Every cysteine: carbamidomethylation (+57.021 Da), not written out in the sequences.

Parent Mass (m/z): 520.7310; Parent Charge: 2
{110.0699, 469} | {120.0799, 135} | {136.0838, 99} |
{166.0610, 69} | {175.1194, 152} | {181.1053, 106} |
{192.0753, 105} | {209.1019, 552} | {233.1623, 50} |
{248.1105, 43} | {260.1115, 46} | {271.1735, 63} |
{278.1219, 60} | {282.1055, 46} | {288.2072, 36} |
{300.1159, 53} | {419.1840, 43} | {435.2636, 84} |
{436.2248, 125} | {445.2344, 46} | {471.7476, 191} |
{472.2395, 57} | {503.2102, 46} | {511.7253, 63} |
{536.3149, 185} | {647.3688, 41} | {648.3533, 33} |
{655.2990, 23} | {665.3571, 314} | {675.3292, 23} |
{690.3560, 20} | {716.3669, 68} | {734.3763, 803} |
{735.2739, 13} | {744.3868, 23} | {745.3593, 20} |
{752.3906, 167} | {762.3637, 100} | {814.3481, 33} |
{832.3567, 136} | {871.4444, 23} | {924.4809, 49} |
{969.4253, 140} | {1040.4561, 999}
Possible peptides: {"AHS(+79.97)ETFIR": "tentative, 50%", "AHS(+79.97)ETFLR": "tentative, 50%"}
The sequence fits with Ile and with Leu.
Neutral mass: 1039.447 Da
Peak labels, taking the likeliest candidate:
  1040.4561 precursor
  734.3763 y6-H3PO4
  209.1019 b2
  110.0699 imm. H
  665.3571 y5
  471.7476 precursor-H3PO4^2+
  536.3149 y4
  175.1194 y1
  969.4253 y7
  832.3567 y6
  120.0799 imm. F
  436.2248 y7-H3PO4^2+
  181.1053 a2
  435.2636 y3
  271.1735 y2-NH3
  511.7253 precursor-H2O^2+
  278.1219 b3-H3PO4
  288.2072 y2
  814.3481 y6-H2O
  871.4444 y7-H3PO4

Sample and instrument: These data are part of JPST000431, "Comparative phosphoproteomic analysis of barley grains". The sample: organism: Hordeum vulgare; material: seed embryo; extract: phosphopeptide enrichment (HAMMOC). The digest was prepared with trypsin. Acquired on TripleTOF 5600.